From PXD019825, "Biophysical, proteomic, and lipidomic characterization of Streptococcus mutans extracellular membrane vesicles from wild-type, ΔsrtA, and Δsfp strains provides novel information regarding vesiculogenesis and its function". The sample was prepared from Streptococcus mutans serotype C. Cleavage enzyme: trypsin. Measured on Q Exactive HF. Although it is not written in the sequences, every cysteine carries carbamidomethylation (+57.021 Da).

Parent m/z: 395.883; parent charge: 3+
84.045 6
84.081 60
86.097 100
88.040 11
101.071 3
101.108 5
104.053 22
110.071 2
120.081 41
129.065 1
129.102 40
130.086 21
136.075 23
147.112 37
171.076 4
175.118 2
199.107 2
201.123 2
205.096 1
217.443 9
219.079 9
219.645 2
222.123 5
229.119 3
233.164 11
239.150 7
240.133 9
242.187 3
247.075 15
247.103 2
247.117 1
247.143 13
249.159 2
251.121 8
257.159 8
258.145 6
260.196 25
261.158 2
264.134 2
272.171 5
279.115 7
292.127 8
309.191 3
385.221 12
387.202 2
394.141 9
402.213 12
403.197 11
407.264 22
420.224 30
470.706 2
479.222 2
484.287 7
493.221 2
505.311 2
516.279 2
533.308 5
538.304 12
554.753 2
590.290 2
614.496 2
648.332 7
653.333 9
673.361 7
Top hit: KQYLDMFLK (confidence 99%)
Mods: none
Molecular formula: C56H88N12O14S
Explained intensity: 86%
Backbone bonds with an ion: 7 of 8
Organism: Streptococcus mutans
Observed mass: 1184.627 Da
Order taken from the database: K1-Q2
Interpreted peaks: y1 = 147.112, y2 = 260.196, y3 = 407.264, y4 = 538.304, y5 = 653.333, b2 = 257.159, b3 = 420.224, b4 = 533.308, b5 = 648.332, y1-H2O = 129.102, y1-NH3 = 130.086, y2-H2O = 242.187, b2-H2O = 239.150, b2-NH3 = 240.133, b2-H2O++ = 120.081, b3-H2O = 402.213, b3-NH3 = 403.197, b4-NH3 = 516.279, a1 = 101.108, a4 = 505.311, int(LD-CO) = 201.123, int(DM-CO) = 219.079, int(LD) = 229.119, int(FL-CO) = 233.164, int(DM) = 247.075, int(MF-CO) = 251.121, int(FL) = 261.158, int(QY-CO) = 264.134, int(MF) = 279.115, int(QY) = 292.127, int(DMF) = 394.141, imm. Q-NH3 = 84.045, imm. K-NH3 = 84.081, imm. L/I = 86.097, imm. D = 88.040, imm. Q = 101.071, imm. M = 104.053, imm. Y = 136.075